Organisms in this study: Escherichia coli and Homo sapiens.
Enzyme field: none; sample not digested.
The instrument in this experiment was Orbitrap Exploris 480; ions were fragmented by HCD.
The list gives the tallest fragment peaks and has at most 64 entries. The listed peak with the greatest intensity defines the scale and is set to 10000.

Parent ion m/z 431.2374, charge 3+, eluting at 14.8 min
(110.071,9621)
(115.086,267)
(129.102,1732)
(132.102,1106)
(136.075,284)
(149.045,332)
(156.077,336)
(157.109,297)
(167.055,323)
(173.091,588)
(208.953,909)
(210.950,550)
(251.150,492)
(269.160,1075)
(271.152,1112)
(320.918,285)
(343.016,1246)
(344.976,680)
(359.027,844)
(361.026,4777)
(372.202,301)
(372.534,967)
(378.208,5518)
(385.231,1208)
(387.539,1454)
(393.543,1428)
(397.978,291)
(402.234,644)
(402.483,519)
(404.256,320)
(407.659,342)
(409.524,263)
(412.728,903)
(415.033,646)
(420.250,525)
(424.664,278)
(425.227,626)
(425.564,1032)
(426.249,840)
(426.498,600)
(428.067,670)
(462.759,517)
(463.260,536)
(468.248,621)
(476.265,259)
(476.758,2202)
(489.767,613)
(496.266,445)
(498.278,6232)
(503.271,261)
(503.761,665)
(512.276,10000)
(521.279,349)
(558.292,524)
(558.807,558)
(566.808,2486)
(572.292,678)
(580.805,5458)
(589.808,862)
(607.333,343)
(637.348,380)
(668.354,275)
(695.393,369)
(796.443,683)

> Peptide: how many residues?
A total of 11 residues.

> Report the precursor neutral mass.
It is 1290.690 Da, since (m/z − 1.00728) × 3 gives that value.

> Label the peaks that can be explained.
y1 +L: 132.102
y2 +H: 269.160
y6: 695.393
y7 +T: 796.443
y8++ +Q: 462.759
b2 +RN: 271.152
b4 +PQ: 496.266
b6 +TA: 668.354
b7++ +R: 412.728
b8++ +Q: 476.758
b9++ +A: 512.276
b10++ +H: 580.805
y2-H2O: 251.150
y5-NH3: 607.333
b9-H2O++: 503.271
b9-NH3++: 503.761
b10-NH3++: 572.292
precursor-NH3+++: 425.564
TA internal: 173.091
immonium H: 110.071
y8++ M+1: 463.260

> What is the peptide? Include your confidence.
RNPQTARQAHL
Reliability: secure, 99%

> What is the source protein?
Pyruvate kinase PKM (PKM, P14618, Homo sapiens), residues 455 to 465.

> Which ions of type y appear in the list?
y1, y2, y6, y7 and y8.